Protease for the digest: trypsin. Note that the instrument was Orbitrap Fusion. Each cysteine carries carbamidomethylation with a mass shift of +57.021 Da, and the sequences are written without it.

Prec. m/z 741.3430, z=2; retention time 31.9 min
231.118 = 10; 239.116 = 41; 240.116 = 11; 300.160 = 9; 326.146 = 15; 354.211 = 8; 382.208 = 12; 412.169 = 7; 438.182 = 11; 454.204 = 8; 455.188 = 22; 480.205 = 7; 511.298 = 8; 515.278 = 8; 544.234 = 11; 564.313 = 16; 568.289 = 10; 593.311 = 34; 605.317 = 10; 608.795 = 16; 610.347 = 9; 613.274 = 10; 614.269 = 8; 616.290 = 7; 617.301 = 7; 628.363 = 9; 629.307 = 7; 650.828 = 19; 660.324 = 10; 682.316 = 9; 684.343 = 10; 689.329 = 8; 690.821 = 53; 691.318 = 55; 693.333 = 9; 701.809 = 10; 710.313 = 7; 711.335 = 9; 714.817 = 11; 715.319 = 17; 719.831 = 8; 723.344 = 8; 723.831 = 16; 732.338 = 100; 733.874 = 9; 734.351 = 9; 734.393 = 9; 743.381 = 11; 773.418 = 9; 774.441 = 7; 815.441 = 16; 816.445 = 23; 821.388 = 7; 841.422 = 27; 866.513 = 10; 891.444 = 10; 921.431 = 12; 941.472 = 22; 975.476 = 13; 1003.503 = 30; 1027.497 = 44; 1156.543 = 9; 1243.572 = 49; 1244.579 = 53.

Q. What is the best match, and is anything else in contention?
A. THSEWNYFIER [almost certain, 99%]

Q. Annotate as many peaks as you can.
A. y4 at 564.313, y6 at 841.422, y7 at 1027.497, y8 at 1156.543, y9 at 1243.572, y10++ at 690.821, b2 at 239.116, b3 at 326.146, b4 at 455.188, y10-NH3++ at 682.316, prec-H2O++ at 732.338, y10++ M+1 at 691.318, y9 M+1 at 1244.579

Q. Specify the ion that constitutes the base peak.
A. m/z: 732.338 | Ion: prec-H2O++ | Description: the whole peptide after loss of water